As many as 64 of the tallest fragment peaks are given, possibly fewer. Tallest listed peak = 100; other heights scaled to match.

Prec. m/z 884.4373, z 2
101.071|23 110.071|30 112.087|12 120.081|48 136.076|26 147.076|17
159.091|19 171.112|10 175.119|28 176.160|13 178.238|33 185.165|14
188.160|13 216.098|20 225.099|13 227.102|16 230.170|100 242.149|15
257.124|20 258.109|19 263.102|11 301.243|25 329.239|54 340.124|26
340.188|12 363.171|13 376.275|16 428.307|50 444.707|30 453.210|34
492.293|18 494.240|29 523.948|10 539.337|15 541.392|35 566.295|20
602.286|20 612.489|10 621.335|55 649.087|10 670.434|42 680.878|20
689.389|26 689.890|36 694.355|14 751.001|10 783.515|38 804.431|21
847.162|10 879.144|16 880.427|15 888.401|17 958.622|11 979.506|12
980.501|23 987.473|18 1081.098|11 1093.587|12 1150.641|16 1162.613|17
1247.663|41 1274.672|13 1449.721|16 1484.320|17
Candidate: SHDILQWVLQADSQQ
Reliability: 0.99
Alternatives: none
Mods: none; Chemical formula: C77H118N22O26; Precursor mass error: +0.7 ppm; Matched intensity: 19%; Backbone bonds with an ion: 8 of 14; Neutral mass: 1766.860 Da; Order not fixed by the main ion series: S1-H2, L9-Q14
Interpreted peaks:
101.071  Q immonium
110.071  H immonium
147.076  y1
159.091  W immonium
225.099  b2
257.124  y2-H2O
258.109  y2-NH3
340.124  b3
453.210  b4
566.295  b5
694.355  b6
880.427  b7
979.506  b8
1274.672  b11-NH3

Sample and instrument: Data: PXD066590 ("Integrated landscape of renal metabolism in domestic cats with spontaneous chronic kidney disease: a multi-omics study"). In terms of species, the sample is from Felis catus. Sample details: material: kidney medulla. Proteins were cut into peptides with trypsin. Spectrometer: Orbitrap Fusion Lumos.